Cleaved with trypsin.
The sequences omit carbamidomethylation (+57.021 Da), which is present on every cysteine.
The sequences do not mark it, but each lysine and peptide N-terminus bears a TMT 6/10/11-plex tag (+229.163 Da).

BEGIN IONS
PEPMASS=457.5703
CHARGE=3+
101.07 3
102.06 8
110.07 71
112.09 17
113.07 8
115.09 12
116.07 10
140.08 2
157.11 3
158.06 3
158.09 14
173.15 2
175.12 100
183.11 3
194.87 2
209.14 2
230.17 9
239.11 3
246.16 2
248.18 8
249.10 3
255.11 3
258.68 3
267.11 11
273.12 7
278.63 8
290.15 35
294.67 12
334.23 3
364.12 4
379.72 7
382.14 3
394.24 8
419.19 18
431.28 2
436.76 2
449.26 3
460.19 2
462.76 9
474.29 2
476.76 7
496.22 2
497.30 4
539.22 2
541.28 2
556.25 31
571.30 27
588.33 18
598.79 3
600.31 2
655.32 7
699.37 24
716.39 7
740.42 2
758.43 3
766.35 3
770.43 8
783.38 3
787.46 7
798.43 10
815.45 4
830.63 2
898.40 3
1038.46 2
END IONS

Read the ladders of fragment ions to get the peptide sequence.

In neutral form, the 3+ precursor at m/z 457.5703 has a mass of 1369.689 Da.

Beginning at water plus a proton (19.018), read the y ions from the C-terminus:
y1 175.12: +156.10 = R
y2 290.15: +115.03 = D
y3 419.19: +129.04 = E
y4 556.25: +137.06 = H
y5 655.32: +99.07 = V
y6 783.38: +128.06 = Q
y7 898.40: +115.02 = D
Remainder from the last y ion to MH+: 472.30 = a gap consistent with R + S, after taking off the terminal +229.16

In the b series, reading runs from the N-terminus and begins at a proton (1.007):
b ion 588.33: +587.32 = a stretch that the mass alone does not identify
b ion 716.39: +128.06 = Q
b ion 815.45: +99.06 = V

That gives <gap 472.30>DQVHEDR; these steps do not settle the rest.

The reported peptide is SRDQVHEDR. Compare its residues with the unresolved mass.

- [TMT6plex]-SR: calculated 472.296, observed 472.30
Whole peptide: calculated 1369.690 Da, measured 1369.689.

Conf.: 99%
Peak assignments:
  175.12 y1
  290.15 y2
  419.19 y3
  556.25 y4
  278.63 y4(2+)
  655.32 y5
  783.38 y6
  898.40 y7
  588.33 b3
  294.67 b3(2+)
  716.39 b4
  815.45 b5
  476.76 b6(2+)
  541.28 b7(2+)
  598.79 b8(2+)
  157.11 y1-H2O
  158.09 y1-NH3
  273.12 y2-NH3
  539.22 y4-NH3
  766.35 y6-NH3
  571.30 b3-NH3
  699.37 b4-NH3
  798.43 b5-NH3
  787.46 a5
  239.11 internal HE-CO
  249.10 internal HE-H2O
  267.11 internal HE
  364.12 internal HED-H2O
  382.14 internal HED
  101.07 imm(Q)
  102.06 imm(E)
  110.07 imm(H)
  112.09 imm(R-NH3)
  230.17 intact tag